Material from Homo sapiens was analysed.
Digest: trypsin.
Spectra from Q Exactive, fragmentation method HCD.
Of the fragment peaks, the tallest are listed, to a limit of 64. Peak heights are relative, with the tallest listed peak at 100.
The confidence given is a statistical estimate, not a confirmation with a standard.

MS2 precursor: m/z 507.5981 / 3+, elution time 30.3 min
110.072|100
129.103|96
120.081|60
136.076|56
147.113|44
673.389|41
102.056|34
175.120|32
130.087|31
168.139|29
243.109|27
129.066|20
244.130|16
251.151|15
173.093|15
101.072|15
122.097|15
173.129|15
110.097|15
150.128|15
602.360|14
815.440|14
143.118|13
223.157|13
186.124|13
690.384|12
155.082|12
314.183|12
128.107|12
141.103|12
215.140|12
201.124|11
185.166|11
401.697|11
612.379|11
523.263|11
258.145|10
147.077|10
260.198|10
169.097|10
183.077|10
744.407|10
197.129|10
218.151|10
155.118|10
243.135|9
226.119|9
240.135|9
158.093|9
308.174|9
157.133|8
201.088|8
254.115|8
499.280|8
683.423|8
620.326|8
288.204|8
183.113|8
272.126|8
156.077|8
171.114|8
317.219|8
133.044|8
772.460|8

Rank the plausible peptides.
HLVEGEHVTSDGLK
Confidence in the match: 99%

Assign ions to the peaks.
147.113	y1
260.198	y2
317.219	y3
620.326	y6
251.151	b2
240.135	b4(2+)
401.697	b7(2+)
129.103	y1-18
130.087	y1-17
223.157	a2
102.056	immonium E
110.072	immonium H

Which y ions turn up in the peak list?
y1, y2, y3 and y6.

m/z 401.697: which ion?
The ion b7(2+) gives the peak at m/z 401.697; it corresponds to the first 7 residues (HLVEGEH), charge 2+.